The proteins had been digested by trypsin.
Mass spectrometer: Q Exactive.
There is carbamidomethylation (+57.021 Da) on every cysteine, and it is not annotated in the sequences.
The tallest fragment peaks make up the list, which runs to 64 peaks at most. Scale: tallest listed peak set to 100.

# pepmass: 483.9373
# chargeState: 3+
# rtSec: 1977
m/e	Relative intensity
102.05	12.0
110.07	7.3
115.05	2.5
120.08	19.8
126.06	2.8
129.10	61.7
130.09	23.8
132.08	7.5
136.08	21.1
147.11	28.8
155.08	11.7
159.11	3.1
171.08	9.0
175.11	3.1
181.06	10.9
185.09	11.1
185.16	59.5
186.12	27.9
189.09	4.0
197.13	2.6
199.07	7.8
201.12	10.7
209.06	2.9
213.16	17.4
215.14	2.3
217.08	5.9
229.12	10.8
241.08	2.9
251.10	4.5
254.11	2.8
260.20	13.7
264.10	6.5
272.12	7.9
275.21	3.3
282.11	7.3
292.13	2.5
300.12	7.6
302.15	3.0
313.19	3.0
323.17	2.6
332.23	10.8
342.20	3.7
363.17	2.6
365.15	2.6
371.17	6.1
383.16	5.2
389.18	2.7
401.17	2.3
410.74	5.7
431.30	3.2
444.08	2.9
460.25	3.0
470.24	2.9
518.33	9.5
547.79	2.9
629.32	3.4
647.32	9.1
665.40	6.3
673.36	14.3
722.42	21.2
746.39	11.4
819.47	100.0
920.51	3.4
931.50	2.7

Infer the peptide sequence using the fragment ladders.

The precursor's neutral mass is 1448.790 Da, given m/z 483.9373 and charge 3+.

For the y series, read from the C-terminus and start from water plus a proton (19.018):
y1 147.11: +128.09 = K
y2 275.21: +128.10 = K
y3 332.23: +57.02 = G
y4 431.30: +99.07 = V
y5 518.33: +87.03 = S
y6 665.40: +147.07 = F
y7 722.42: +57.02 = G
y8 819.47: +97.05 = P
y9 920.51: +101.04 = T
End of the y ladder to MH+: 529.29 = an open gap

b ladder, read from the N-terminal end, beginning with a proton (1.007):
b2 213.16: +212.15 = tentatively L/I + V, order unknown
b3 342.20: +129.04 = E

From b 342.20, y 920.51 and the neutral mass: 188.09 = tentatively S + T, order unknown

Combined: (212.15 Da)E(188.09 Da)TPGFSVGKK. These steps give only the mass of each gap.

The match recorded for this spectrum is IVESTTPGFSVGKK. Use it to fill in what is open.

212.15: IV, 212.152 by calculation
188.09: ST, 188.080 by calculation
Total: 1448.787 Da calculated, 1448.790 Da from the precursor.

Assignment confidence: 0.99
Explained peaks: imm. E 102.05, imm. F 120.08, y1-H2O 129.10, y1-NH3 130.09, y1 147.11, PG internal 155.08, ST-H2O internal 171.08, a2 185.16, GK internal 186.12, ST internal 189.09, ES-H2O internal 199.07, VE-CO internal 201.12, b2 213.16, ES internal 217.08, VE internal 229.12, y2 275.21, GFS internal 292.13, PGF internal 302.15, y3 332.23, b3 342.20, PGFS internal 389.18, y4 431.30, y5 518.33, y6 665.40, y7 722.42, y8 819.47, y9 920.51